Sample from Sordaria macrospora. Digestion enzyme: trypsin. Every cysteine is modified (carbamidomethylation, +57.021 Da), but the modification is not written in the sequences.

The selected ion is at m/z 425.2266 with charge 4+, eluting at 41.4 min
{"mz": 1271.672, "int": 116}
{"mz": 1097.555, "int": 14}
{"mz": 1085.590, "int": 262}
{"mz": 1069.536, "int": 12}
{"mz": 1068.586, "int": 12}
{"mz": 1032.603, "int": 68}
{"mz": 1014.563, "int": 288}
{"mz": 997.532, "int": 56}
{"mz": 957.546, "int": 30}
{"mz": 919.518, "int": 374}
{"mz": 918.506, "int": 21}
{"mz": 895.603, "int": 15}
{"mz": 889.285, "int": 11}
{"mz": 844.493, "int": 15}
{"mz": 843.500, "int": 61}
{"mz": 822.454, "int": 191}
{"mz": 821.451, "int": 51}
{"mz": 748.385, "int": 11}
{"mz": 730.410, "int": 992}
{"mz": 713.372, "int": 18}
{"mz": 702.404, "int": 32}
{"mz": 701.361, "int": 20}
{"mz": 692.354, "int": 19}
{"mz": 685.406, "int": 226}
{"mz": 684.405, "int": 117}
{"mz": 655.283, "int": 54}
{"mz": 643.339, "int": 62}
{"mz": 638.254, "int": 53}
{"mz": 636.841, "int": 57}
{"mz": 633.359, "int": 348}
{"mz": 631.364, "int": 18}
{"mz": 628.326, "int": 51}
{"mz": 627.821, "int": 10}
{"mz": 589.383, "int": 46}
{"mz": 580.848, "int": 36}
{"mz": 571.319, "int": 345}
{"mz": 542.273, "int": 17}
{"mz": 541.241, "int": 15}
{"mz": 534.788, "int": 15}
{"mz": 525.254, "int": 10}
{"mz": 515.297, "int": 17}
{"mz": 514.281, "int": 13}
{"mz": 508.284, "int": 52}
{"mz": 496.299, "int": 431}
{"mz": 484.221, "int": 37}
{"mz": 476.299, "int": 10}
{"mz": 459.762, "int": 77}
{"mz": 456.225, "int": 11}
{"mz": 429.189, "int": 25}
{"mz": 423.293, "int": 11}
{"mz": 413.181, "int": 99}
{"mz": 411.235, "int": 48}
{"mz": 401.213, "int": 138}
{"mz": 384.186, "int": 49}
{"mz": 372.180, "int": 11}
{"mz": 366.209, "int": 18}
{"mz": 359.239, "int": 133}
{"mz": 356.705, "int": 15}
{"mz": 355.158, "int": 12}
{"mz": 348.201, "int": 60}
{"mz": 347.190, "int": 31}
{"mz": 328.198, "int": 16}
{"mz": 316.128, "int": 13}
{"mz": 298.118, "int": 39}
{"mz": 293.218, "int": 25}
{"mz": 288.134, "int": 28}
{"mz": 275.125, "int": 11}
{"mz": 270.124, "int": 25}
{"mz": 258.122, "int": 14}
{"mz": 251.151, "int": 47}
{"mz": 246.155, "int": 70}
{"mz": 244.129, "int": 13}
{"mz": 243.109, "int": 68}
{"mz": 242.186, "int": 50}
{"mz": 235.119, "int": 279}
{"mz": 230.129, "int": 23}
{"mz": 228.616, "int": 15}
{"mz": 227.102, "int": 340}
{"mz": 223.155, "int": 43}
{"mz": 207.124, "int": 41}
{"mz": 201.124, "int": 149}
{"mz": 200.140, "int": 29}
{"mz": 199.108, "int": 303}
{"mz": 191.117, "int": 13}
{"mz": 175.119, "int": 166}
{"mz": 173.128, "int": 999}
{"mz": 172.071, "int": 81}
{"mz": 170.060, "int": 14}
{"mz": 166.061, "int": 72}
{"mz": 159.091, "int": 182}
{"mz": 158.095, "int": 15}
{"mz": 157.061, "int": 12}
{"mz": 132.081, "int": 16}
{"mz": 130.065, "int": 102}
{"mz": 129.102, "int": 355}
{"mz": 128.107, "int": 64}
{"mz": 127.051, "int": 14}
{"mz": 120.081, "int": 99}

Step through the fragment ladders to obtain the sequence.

A neutral mass of 1696.877 Da follows from the precursor at m/z 425.2266 with charge 4+.

Beginning at water plus a proton (19.018), read the y ions from the C-terminus:
y1 175.119: +156.101 = R
y2 246.155: +71.036 = A
y3 359.239: +113.084 = L/I
y4 496.299: +137.060 = H
y5 633.359: +137.060 = H
y6 730.410: +97.051 = P
y7 843.500: +113.090 = L/I
y8 957.546: +114.046 = N
y9 1014.563: +57.017 = G
y10 1085.590: +71.027 = A
y11 1271.672: +186.082 = W
Subtract the last y ion from the whole peptide (MH+): 426.21 = a gap of unknown composition

Together the steps give [gap 426.21]WAGNLPHHLAR, with each open stretch written as its mass. Read L as L or I.

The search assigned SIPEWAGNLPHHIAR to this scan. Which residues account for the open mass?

The gap of 426.21 is SIPE, calculated 426.211.
Total: 1696.880 Da calculated, 1696.877 Da from the precursor.

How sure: secure, 99%
Assignments: 158.095 y1-NH3; 159.091 Imm-W; 172.071 internal GN; 173.128 a2; 175.119 y1; 199.108 internal PE-CO; 201.124 b2; 207.124 internal PH-CO; 223.155 internal HI-CO; 227.102 internal PE; 230.129 internal WA-CO; 235.119 internal PH; 243.109 internal AGN; 246.155 y2; 251.151 internal HI; 258.122 internal WA; 275.125 internal HH; 288.134 internal EW-CO; 298.118 internal EW-H2O; 316.128 internal EW; 348.201 internal LPH; 359.239 y3; 372.180 internal PHH; 413.181 internal PEW; 429.189 internal WAGN; 484.221 internal PEWA; 496.299 y4; 534.788 y10-NH3++; 541.241 internal PEWAG; 627.821 y11-NH3++; 633.359 y5; 655.283 internal PEWAGN; 692.354 y12-NH3++; 730.410 y6; 843.500 y7; 957.546 y8; 997.532 y9-NH3; 1014.563 y9; 1085.590 y10; 1271.672 y11